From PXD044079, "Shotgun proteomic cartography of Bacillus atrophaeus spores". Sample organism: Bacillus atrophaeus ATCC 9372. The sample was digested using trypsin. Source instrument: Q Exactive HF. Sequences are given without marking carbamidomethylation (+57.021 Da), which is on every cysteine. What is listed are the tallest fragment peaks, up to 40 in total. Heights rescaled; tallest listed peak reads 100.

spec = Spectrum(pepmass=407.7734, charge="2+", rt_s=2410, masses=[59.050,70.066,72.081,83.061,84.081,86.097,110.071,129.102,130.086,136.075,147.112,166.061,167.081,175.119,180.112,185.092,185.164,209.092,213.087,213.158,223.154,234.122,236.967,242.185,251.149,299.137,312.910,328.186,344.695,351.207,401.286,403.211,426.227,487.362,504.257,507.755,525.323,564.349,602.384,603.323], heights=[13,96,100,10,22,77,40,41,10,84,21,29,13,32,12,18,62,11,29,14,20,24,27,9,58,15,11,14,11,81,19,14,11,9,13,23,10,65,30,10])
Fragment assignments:
y(1) 147.11
y(4) 487.36
y(5) 602.38
b(2) 213.16
b(3) 328.19
y(1)-H2O 129.10
y(1)-NH3 130.09
a(2) 185.16
Imm-V 72.08
Imm-K-NH3 84.08
Imm-L/I 86.10
Candidate: VLDVLKK
Confidence: 0.80
Also possible: VIDKVIK, 0.10
Another sequence also explains some of the peaks.